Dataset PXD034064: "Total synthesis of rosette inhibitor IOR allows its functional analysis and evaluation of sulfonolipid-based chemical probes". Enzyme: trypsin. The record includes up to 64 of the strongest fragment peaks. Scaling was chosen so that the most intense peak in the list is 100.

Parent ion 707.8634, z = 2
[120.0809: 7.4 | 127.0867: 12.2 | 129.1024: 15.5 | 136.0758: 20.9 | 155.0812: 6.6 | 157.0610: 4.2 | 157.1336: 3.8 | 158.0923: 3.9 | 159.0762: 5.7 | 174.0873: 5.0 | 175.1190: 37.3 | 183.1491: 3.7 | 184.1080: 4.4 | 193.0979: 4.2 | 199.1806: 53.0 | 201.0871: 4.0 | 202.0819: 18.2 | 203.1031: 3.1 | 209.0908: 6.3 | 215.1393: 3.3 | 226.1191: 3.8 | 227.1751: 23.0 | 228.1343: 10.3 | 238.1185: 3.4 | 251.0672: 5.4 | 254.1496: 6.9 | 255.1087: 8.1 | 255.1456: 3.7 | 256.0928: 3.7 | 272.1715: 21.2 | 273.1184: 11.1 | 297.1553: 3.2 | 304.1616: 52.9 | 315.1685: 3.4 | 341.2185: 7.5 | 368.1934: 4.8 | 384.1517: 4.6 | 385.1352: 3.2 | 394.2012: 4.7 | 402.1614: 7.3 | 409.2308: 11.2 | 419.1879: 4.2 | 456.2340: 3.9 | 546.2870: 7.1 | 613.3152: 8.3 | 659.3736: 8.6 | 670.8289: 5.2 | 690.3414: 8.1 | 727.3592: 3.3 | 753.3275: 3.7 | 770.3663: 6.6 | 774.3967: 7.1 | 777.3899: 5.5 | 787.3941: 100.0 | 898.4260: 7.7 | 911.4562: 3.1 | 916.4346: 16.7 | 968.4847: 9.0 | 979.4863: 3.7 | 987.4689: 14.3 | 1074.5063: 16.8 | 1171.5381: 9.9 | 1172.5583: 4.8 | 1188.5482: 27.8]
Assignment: LINSAEPGTIDER
ID confidence: 0.99
Other contenders: none
Molecular formula: C59H99N17O23
Calculated mass: 1413.7100 Da
Mass error: +1.6 ppm
Share of listed intensity explained: 68%
Cleavages seen: 9 of 12
Taxon: Salpingoeca rosetta
Precursor neutral mass: 1413.712 Da
Identified fragments:
127.0867: int(PG-CO)
155.0812: int(PG)
158.0923: y1-NH3
159.0762: int(SA)
174.0873: int(NS-CO)
175.1190: y1
199.1806: a2
201.0871: int(AE)
202.0819: int(NS)
215.1393: int(TI)
227.1751: b2
228.1343: int(IN)
255.1087: int(NSA-H2O)
273.1184: int(NSA)
297.1553: int(INS-H2O)
304.1616: y2
315.1685: int(INS)
341.2185: b3
394.2012: y7^2+
402.1614: y3-NH3
419.1879: y3
690.3414: y6
770.3663: y7-NH3
787.3941: y7
898.4260: y8-H2O
916.4346: y8
987.4689: y9
1074.5063: y10
1188.5482: y11